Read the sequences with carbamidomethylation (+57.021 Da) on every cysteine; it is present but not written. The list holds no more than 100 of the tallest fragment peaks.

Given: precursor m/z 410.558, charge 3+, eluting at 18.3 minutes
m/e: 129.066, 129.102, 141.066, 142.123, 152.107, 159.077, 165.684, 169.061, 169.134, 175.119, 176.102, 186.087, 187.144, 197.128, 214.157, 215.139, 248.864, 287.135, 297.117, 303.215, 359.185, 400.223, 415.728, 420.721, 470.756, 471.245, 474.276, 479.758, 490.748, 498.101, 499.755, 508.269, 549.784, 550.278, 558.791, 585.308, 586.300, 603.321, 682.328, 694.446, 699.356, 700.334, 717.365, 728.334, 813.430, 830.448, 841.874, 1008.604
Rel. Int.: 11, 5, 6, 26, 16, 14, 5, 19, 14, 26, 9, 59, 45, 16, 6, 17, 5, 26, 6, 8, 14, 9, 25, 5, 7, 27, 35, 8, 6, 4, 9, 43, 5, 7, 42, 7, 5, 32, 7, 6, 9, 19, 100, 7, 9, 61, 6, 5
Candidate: LTGQINEGNKR
Conf.: firm
Intensity explained: 79% | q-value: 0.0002 | Residues whose order the peaks leave open: G8-N9
Peaks accounted for: 141.07 [internal TG-H2O], 159.08 [internal TG], 175.12 [y1], 186.09 [internal GQ], 187.14 [a2], 197.13 [b2-H2O], 215.14 [b2], 287.14 [internal TGQ], 303.22 [y2], 359.19 [y6++], 400.22 [b4], 415.73 [y7++], 470.76 [y8-H2O++], 471.25 [y8-NH3++], 474.28 [y4], 479.76 [y8++], 499.76 [y9-NH3++], 508.27 [y9++], 549.78 [y10-H2O++], 550.28 [y10-NH3++], 558.79 [y10++], 585.31 [y5-H2O], 586.30 [y5-NH3], 603.32 [y5], 699.36 [y6-H2O], 700.33 [y6-NH3], 717.37 [y6], 830.45 [y7]

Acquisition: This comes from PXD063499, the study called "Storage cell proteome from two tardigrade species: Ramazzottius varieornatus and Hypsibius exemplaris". The study covers Ramazzottius varieornatus and Hypsibius exemplaris. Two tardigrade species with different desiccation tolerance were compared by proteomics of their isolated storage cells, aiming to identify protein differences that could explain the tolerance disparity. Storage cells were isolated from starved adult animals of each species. Sample details: material: storage cells; treatment: starved 48 h. The digesting enzyme was trypsin. Fragmentation was carried out by HCD, with Orbitrap Exploris 480 as the instrument.